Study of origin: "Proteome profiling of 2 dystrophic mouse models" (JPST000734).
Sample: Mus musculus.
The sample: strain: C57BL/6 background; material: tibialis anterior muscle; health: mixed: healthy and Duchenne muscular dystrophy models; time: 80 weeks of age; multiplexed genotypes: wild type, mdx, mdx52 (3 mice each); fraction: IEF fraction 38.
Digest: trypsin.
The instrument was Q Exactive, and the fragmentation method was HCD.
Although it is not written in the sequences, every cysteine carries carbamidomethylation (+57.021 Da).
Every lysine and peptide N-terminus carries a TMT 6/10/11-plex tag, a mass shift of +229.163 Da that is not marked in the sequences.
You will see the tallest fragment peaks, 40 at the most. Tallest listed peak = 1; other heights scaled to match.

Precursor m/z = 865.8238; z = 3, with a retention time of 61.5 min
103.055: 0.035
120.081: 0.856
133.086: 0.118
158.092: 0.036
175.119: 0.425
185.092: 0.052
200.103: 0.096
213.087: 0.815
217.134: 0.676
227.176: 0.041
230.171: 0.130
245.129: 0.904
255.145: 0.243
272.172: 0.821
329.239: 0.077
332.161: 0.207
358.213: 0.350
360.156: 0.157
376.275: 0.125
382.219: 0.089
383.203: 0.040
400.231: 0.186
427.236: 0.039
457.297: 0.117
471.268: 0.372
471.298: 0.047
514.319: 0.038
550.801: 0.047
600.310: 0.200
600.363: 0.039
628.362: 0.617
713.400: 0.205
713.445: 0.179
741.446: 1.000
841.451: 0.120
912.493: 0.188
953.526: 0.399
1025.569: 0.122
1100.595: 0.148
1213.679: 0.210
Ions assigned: 175.12 y1, 272.17 y2, 400.23 y3, 471.27 y4, 600.31 y5, 713.40 y6, 841.45 y7, 912.49 y8, 1025.57 y9, 329.24 b1, 457.30 b3, 514.32 b4, 628.36 b5, 741.45 b6, 953.53 b8, 1100.60 b9, 1213.68 b10, 158.09 y1-NH3, 255.15 y2-NH3, 382.22 y3-H2O, 383.20 y3-NH3, 600.36 a5, 185.09 int PD-CO, 200.10 int AQ, 213.09 int PD, 217.13 int PF-CO, 227.18 int LL, 245.13 int PF, 358.21 int FLP, 360.16 int PDF, 471.30 int LPFL, 120.08 imm. F, 230.17 whole tag
Peptide matches: {"VGAGNLPDFLPFLLAQIEAQPR": "99%"}
Modified residues: only the fixed ones
Elemental formula: C118[13C]4H192N29[15N]O32
Calculated mass: 2594.4423 Da
Error: +2.8 ppm
Bond coverage: 17 of 21
From protein: Cullin-associated NEDD8-dissociated protein 2 (Cand2, Q6ZQ73)
Protein positions: 887-908
Precursor neutral mass: 2594.450 Da
Residues whose order the peaks leave open: G2-A3, P7-D8, P11-L13